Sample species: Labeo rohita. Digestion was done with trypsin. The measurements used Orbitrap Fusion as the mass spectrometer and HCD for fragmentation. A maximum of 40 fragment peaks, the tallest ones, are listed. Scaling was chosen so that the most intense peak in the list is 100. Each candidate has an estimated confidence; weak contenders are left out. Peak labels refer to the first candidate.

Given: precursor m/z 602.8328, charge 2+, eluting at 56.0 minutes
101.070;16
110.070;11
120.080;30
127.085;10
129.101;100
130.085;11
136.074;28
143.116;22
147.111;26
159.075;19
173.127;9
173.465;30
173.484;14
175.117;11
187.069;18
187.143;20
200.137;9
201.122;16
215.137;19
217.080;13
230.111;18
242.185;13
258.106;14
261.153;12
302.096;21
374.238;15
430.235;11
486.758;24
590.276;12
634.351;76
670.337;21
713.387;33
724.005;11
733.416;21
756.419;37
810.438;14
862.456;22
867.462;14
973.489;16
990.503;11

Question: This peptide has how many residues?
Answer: It contains 11 residues.

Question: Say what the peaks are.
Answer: {"y1-H2O": 129.101, "y6": 634.351, "imm(Y)": 136.074, "y1": 147.111, "y9-H2O(2+)": 486.758, "y8": 862.456, "y7": 733.416, "a2": 187.143, "b2": 215.137, "y9-NH3": 973.489, "imm(Q)": 101.070, "y4": 374.238, "y3": 261.153, "y1-NH3": 130.085}

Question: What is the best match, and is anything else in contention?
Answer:
* LTQEVPYLGGK 0.99